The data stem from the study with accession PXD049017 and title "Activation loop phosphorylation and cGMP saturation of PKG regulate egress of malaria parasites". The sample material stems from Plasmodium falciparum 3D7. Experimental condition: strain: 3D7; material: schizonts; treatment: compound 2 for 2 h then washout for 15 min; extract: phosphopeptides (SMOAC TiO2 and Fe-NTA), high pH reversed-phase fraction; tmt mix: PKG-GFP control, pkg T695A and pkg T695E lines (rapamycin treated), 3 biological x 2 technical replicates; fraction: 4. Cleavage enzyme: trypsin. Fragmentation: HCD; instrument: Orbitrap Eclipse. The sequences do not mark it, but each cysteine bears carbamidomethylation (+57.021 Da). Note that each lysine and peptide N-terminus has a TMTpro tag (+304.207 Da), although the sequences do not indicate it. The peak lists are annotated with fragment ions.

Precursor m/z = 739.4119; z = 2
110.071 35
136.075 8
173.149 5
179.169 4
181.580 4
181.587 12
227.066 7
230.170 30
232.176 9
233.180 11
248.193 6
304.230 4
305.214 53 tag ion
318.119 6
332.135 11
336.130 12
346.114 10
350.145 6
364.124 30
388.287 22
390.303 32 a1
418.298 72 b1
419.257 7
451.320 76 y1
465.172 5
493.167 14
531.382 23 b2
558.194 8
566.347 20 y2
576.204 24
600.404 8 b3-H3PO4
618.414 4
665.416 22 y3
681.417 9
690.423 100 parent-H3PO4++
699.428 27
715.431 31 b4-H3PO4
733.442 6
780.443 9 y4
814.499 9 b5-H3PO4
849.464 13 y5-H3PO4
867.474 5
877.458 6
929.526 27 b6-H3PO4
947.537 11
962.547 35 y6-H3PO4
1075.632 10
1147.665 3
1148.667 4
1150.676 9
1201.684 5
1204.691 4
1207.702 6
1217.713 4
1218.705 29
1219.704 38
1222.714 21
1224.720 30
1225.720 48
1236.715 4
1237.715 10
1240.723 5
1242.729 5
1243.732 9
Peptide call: ILS(ph)DVDK, 0.50; else IIS(ph)DVDK, 0.50
Observed mass: 1476.809 Da